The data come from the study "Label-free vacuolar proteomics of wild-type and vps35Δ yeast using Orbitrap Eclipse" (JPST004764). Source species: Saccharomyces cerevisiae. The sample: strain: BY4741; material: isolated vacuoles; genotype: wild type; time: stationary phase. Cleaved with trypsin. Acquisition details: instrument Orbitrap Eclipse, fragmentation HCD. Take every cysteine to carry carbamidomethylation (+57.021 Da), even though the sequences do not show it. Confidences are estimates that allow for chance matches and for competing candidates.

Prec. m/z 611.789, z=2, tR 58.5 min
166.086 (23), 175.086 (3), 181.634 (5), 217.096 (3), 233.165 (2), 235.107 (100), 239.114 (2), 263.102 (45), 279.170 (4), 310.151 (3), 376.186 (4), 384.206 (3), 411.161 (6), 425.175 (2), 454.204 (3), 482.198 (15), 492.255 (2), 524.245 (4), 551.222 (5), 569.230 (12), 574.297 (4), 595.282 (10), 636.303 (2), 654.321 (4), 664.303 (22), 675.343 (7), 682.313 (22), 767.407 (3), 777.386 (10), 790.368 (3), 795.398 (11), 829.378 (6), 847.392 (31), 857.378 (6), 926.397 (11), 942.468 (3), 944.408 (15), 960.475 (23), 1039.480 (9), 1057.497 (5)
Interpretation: TVTMTENQGNK (low)
Measured neutral mass: 1221.563 Da
Ions assigned: 790.368: y7 | 944.408: b9-H2O